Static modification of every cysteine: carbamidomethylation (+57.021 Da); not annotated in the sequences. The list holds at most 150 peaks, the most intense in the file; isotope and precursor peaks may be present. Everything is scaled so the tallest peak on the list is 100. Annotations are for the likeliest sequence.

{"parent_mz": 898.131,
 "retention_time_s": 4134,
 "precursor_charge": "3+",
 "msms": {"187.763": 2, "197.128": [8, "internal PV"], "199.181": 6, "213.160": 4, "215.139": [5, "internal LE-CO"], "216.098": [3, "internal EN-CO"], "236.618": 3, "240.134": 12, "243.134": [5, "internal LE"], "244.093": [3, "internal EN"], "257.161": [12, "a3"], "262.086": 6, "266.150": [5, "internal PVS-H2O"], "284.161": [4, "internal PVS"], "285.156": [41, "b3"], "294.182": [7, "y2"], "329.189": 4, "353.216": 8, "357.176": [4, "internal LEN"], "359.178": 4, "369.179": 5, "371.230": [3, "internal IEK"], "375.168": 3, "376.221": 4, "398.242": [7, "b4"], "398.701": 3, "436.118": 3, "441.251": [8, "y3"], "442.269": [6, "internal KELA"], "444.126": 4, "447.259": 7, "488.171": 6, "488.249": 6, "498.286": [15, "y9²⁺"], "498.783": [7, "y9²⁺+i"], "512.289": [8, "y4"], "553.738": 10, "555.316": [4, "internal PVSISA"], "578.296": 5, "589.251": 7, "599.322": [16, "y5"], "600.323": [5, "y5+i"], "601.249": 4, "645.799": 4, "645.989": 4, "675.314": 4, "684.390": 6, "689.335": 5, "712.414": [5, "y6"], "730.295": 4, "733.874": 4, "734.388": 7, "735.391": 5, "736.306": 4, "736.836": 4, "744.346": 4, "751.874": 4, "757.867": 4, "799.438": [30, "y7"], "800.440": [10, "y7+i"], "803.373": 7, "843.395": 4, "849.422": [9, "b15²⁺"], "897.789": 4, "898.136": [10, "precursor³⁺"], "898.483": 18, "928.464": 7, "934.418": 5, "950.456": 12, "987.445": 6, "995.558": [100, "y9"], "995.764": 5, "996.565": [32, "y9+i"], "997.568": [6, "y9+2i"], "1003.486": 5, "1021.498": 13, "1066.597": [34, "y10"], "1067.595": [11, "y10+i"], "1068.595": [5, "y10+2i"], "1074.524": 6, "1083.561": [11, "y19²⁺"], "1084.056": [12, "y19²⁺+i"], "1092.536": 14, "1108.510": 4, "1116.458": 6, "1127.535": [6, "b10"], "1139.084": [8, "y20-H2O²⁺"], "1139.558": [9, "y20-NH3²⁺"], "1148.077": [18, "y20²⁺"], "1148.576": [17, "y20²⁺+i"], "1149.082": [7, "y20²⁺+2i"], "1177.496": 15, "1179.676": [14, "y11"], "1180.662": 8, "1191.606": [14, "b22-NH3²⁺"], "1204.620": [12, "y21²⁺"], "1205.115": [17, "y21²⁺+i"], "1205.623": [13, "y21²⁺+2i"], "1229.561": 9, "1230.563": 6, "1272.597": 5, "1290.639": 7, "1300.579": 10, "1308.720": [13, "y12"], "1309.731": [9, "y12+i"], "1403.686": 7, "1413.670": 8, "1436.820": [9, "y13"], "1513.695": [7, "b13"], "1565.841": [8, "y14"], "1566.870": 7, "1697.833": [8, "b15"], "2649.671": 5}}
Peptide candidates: {"GNLLENEDEIEKELAPVSISAFFK": "99%"}
Matched intensity: 63%
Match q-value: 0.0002
Protein's organism: Anaerostipes caccae

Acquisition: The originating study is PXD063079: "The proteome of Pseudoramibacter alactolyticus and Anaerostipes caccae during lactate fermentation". Species in the dataset: Anaerostipes caccae and Pseudoramibacter alactolyticus. Proteomics of the chain-elongating bacteria Pseudoramibacter alactolyticus and Anaerostipes caccae grown on lactate with added acetate. For P. alactolyticus, the effect of leaving out acetate on the soluble proteome was also tested by comparing cultures grown on lactate with and without acetate. Sample details: material: cells; time: mid-exponential phase. For digestion, trypsin was used. Tandem mass spectra were obtained on Q Exactive by means of HCD fragmentation.